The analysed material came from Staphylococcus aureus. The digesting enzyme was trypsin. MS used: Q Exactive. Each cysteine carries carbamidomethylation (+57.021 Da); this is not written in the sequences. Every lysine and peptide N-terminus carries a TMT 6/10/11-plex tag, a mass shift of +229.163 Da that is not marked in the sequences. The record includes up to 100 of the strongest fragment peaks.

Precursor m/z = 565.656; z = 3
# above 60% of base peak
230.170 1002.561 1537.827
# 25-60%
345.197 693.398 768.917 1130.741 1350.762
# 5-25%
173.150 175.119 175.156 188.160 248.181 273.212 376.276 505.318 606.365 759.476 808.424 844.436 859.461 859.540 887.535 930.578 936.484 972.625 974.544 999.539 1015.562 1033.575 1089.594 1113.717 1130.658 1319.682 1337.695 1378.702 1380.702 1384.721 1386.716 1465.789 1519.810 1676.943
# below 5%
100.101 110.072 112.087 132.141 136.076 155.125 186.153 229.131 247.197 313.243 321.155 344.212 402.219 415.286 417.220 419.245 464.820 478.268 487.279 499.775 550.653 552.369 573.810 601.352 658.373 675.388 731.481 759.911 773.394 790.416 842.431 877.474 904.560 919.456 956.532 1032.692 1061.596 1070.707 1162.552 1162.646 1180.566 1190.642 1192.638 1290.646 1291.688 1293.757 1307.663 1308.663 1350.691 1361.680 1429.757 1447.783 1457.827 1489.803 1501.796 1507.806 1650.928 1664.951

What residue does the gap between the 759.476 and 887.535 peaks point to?
The match is glutamine (Q): gap 128.059, residue mass 128.059.

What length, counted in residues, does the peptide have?
9 residues in total.

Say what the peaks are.
230.170 (cleaved tag) | 345.197 (b1+) | 376.276 (y1+) | 402.219 (b2+) | 505.318 (y2+) | 601.352 (internal KQD) | 606.365 (y3+) | 658.373 (internal GKQD) | 675.388 (y4-H2O+) | 693.398 (y4+) | 731.481 (a3+) | 759.476 (b3+) | 790.416 (y5-H2O+) | 808.424 (y5+) | 859.540 (a4+) | 887.535 (b4+) | 919.456 (y6-NH3+) | 936.484 (y6+) | 1002.561 (b5+) | 1061.596 (a6+) | 1089.594 (b6+) | 1162.646 (a7+) | 1190.642 (b7+) | 1291.688 (a8+) | 1319.682 (b8+) | 1350.762 (y8+)

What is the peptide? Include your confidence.
DGKQDSTEK - 99%